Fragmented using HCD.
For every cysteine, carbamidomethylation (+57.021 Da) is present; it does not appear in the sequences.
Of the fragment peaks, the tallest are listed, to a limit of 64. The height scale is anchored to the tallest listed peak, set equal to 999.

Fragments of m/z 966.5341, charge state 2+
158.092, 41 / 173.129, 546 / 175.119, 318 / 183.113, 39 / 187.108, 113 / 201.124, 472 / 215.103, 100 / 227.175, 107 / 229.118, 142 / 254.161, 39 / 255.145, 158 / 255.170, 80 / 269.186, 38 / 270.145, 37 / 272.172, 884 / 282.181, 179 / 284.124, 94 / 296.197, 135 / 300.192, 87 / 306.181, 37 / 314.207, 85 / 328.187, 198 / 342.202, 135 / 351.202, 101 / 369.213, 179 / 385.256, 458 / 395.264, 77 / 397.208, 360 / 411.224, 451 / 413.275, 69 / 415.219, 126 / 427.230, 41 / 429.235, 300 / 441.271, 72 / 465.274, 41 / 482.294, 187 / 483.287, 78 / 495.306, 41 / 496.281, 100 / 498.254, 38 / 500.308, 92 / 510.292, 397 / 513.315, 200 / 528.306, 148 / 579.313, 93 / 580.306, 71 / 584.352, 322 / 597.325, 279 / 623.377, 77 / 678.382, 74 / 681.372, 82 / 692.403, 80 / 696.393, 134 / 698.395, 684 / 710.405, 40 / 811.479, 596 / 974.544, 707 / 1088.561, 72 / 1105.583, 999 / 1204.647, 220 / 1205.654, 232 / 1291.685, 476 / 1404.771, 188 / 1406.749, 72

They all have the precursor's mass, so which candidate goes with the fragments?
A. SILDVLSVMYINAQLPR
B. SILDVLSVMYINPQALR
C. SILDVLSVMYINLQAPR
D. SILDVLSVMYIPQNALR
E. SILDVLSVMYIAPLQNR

A = SILDVLSVMYINAQLPR. Matched b and y ion counts: 16 for A, 13 for B, 14 for C, 12 for D and 12 for E.

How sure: 0.99
Ions assigned: y1-NH3+ (158.092); a2+ (173.129); y1+ (175.119); b2-H2O+ (183.113); internal SV (187.108); b2+ (201.124); internal DV (215.103); internal IL (227.175); internal LD (229.118); y2-H2O+ (254.161); y2-NH3+ (255.145); y2+ (272.172); internal VLS-H2O (282.181); b3-H2O+ (296.197); internal VLS (300.192); b3+ (314.207); internal LDV (328.187); internal ILD (342.202); y3+ (385.256); b4-H2O+ (411.224); internal DVLS (415.219); internal INAQ (427.230); b4+ (429.235); internal ILDV (441.271); y4-H2O+ (495.306); a5+ (500.308); b5-H2O+ (510.292); y4+ (513.315); b5+ (528.306); y5+ (584.352); b6-H2O+ (623.377); y6-NH3+ (681.372); y6+ (698.395); b7-H2O+ (710.405); y7+ (811.479); y8+ (974.544); y9-NH3+ (1088.561); y9+ (1105.583); y10+ (1204.647); y10+ M+1 (1205.654); y11+ (1291.685); y12+ (1404.771)